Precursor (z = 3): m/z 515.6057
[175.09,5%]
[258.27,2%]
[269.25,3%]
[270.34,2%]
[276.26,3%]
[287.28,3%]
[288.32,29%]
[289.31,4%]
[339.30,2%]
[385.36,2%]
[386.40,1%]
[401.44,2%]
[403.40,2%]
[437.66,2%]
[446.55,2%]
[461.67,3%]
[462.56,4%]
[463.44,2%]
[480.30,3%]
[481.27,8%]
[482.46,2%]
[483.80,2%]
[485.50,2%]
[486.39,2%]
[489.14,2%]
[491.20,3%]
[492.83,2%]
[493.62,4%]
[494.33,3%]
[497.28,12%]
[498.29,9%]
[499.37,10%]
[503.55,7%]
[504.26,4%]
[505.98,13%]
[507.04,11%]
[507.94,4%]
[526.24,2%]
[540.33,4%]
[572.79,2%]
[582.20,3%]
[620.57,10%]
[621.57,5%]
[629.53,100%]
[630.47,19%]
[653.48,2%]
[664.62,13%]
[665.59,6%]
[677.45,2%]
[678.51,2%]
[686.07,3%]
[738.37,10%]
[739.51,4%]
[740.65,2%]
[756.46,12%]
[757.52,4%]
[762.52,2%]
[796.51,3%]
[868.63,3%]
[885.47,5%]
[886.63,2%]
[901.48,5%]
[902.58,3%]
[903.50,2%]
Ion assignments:
175.09  y1 +R
288.32  y2 +I
540.33  y4 +HD
677.45  y5 +H
653.48  b6
868.63  b8 +SQ
629.53  b11^2 +HHD
620.57  b11-H2O^2
Candidate: RQPSIASQHHDIR, high, 99%
Modifications: none; Theoretical neutral mass: 1543.7968 Da; Backbone bonds with an ion: 5 of 12; Protein: ATPase, Ca++ transporting, plasma membrane 1 (Atp2b1, A0A1W2P772); Species: Mus musculus; Order not fixed by the main ion series: R1-A6, S7-Q8, H10-D11

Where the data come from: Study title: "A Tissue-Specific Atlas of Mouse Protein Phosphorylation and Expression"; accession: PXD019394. Sample: Mus musculus. Conditions of this sample: run type: fraction series; material: brain; extract: whole proteome, in-gel tryptic digest; fraction: 4. The digesting enzyme was trypsin. Mass spectrometer LTQ Orbitrap, fragmentation CID. Fragment tolerance: 0.5 m/z.